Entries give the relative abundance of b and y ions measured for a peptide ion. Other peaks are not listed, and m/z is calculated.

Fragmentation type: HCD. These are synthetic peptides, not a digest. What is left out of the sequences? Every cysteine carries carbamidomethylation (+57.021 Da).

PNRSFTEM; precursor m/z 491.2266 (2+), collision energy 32
150.058 100 y(1)
212.103 7 b(2)
228.122 3 b(4)++
279.101 5 y(2)
301.656 15 b(5)++
352.180 19 b(6)++
368.204 21 b(3)
380.149 4 y(3)
385.679 2 y(6)++
416.701 27 b(7)++
455.236 17 b(4)
602.305 58 b(5)
703.352 58 b(6)
770.350 12 y(6)
832.395 81 b(7)
884.393 46 y(7)

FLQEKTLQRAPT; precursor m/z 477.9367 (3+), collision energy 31
120.066 48 y(1)
217.118 43 y(2)
261.160 32 b(2)
288.155 7 y(3)
389.218 7 b(3)
444.257 18 y(4)
457.775 30 y(8)++
522.296 34 y(9)++
572.315 48 y(5)
572.827 2 b(9)++
586.325 100 y(10)++
608.346 2 b(10)++
642.867 100 y(11)++
646.356 2 b(5)
656.872 7 b(11)++
685.399 34 y(6)
747.404 5 b(6)
786.447 45 y(7)
914.542 18 y(8)
1043.584 9 y(9)

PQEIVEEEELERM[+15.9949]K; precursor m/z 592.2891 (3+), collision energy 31
147.113 7 y(1)
225.628 6 y(3)++
226.119 70 b(2)
290.150 2 y(4)++
294.148 4 y(2)
346.692 11 y(5)++
355.161 47 b(3)
411.213 10 y(6)++
450.249 13 y(3)
468.245 33 b(4)
475.734 10 y(7)++
540.255 16 y(8)++
567.314 26 b(5)
579.292 25 y(4)
604.777 20 y(9)++
654.311 37 y(10)++
692.376 26 y(5)
696.356 18 b(6)
710.853 37 y(11)++
741.360 5 b(12)++
775.374 100 y(12)++
821.419 25 y(6)
825.399 14 b(7)
839.404 52 y(13)++
950.461 18 y(7)
954.441 9 b(8)
1079.504 14 y(8)
1083.484 5 b(9)
1208.546 18 y(9)
1307.615 8 y(10)
1420.699 1 y(11)

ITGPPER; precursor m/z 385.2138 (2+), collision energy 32
175.119 31 y(1)
215.139 14 b(2)
249.637 18 y(4)++
401.214 22 y(3)
498.267 22 y(4)
555.289 100 y(5)
656.336 82 y(6)

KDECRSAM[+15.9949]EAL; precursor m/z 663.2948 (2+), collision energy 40
132.102 100 y(1)
203.139 81 y(2)
244.129 54 b(2)
373.172 17 b(3)
424.190 46 b(7)++
497.708 95 b(8)++
562.229 100 b(9)++
597.748 51 b(10)++
689.304 20 b(5)
776.336 15 b(6)
793.387 10 y(7)
847.373 44 b(7)
953.418 22 y(8)
994.408 27 b(8)
1082.460 22 y(9)
1123.451 17 b(9)
1197.487 34 y(10)

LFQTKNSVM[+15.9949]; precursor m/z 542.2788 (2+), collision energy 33
166.053 100 y(1)
261.160 28 b(2)
265.122 10 y(2)
389.218 15 b(3)
466.197 10 y(4)
594.292 20 y(5)
695.339 66 y(6)
823.398 43 y(7)
918.504 9 b(8)

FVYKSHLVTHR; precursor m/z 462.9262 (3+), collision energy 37
175.119 80 y(1)
247.144 24 b(2)
312.178 16 y(2)
381.722 38 y(6)++
413.226 65 y(3)
425.238 33 y(7)++
489.286 29 y(8)++
512.294 100 y(4)
538.302 3 b(4)
570.817 27 y(9)++
620.352 6 y(10)++
625.378 95 y(5)
762.437 48 y(6)
849.469 99 y(7)
977.564 12 y(8)

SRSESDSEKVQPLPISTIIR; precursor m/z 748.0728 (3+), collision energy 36
175.119 17 y(1)
244.140 2 b(2)
274.127 2 b(5)++
400.255 9 y(7)++
460.215 3 b(4)
547.247 2 b(5)
553.260 24 b(10)++
589.367 15 y(5)
617.289 12 b(11)++
662.274 32 b(6)
702.451 7 y(6)
722.357 2 b(13)++
749.306 14 b(7)
799.504 91 y(7)
878.349 68 b(8)
912.588 12 y(8)
1006.444 22 b(9)
1009.640 100 y(9)
1105.512 8 b(10)
1137.699 16 y(10)
1233.571 7 b(11)
1236.767 3 y(11)

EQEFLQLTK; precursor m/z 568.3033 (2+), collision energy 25
147.113 24 y(1)
248.160 43 y(2)
258.108 23 b(2)
361.245 52 y(3)
375.231 3 y(6)++
387.151 7 b(3)
439.753 4 y(7)++
489.303 93 y(4)
503.782 5 y(8)++
534.219 2 b(4)
602.387 100 y(5)
647.304 2 b(5)
749.456 73 y(6)
775.362 2 b(6)
878.498 88 y(7)
888.446 1 b(7)

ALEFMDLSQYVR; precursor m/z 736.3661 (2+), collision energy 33
175.119 32 y(1)
185.128 81 b(2)
274.187 10 y(2)
314.171 43 b(3)
437.251 19 y(3)
461.239 9 b(4)
565.309 17 y(4)
652.341 66 y(5)
707.307 3 b(6)
765.425 60 y(6)
880.452 100 y(7)
1011.493 86 y(8)
1158.561 82 y(9)
1287.604 42 y(10)

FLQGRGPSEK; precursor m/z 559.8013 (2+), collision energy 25
147.113 67 y(1)
261.160 67 b(2)
429.725 100 y(8)++
486.267 67 y(9)++
730.384 67 y(7)
858.443 100 y(8)
972.490 67 b(9)

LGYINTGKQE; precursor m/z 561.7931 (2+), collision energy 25
148.060 11 y(1)
171.113 9 b(2)
276.119 11 y(2)
334.176 65 b(3)
395.209 4 y(7)++
404.214 5 y(3)
447.260 17 b(4)
461.235 28 y(4)
476.740 21 y(8)++
488.267 13 b(9)++
561.303 46 b(5)
562.283 27 y(5)
662.351 5 b(6)
676.326 100 y(6)
789.410 50 y(7)
847.467 17 b(8)
952.473 15 y(8)
975.526 14 b(9)
1009.495 36 y(9)

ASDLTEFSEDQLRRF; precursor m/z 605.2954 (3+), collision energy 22
159.076 17 b(2)
166.086 4 y(1)
274.103 22 b(3)
387.187 10 b(4)
482.254 2 y(7)++
488.235 5 b(5)
525.770 7 y(8)++
599.304 62 y(9)++
617.278 2 b(6)
663.826 40 y(10)++
714.349 100 y(11)++
770.891 27 y(12)++
824.900 2 b(14)++
828.405 68 y(13)++
871.921 15 y(14)++